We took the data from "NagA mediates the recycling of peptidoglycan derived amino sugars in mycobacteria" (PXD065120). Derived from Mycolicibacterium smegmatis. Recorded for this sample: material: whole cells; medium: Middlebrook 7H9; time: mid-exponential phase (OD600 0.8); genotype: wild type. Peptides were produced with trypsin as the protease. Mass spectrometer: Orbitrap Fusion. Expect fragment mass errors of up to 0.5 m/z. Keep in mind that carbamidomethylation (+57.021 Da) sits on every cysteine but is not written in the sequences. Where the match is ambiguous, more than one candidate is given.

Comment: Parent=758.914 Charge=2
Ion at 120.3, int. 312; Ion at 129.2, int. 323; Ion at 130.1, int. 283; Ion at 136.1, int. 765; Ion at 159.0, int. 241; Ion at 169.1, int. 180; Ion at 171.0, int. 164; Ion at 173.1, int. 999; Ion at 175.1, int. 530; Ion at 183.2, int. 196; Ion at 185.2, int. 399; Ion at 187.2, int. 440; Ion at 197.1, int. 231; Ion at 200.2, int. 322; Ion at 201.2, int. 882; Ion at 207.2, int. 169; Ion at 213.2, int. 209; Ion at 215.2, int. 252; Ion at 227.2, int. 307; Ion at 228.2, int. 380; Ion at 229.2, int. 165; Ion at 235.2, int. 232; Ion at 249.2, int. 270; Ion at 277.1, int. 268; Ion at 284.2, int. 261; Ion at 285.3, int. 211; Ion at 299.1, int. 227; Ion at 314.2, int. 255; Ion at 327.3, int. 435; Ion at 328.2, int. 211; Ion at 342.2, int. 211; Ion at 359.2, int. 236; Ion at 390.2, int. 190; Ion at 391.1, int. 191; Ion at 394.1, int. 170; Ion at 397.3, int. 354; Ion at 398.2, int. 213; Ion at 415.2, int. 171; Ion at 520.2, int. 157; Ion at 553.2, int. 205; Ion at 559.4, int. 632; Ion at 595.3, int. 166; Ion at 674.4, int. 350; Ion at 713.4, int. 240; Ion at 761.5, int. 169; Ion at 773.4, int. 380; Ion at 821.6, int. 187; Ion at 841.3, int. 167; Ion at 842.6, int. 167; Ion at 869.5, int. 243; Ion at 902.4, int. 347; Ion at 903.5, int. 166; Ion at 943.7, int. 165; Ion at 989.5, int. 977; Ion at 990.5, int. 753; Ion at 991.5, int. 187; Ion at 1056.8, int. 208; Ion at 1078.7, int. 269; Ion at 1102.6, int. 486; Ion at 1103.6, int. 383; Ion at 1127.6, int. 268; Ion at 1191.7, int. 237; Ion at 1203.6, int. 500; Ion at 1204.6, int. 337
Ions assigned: a2 = 173.1 | y1 = 175.1 | b2-H2O = 183.2 | b2 = 201.2 | y2-H2O = 228.2 | b3 = 314.2 | y3-NH3 = 342.2 | y3 = 359.2 | b4-H2O = 397.3 | b4 = 415.2 | y5 = 559.4 | y6 = 674.4 | y7 = 773.4 | y8 = 902.4 | y8 isotope = 903.5 | y9 = 989.5 | y9 isotope = 990.5 | y10 = 1102.6 | y10 isotope = 1103.6 | y11 = 1203.6 | y11 isotope = 1204.6
Proposed peptide: SLLTLSEVDAELAR [near certain]
Elemental formula: C65H113N17O24; Backbone bonds with an ion: 10 of 13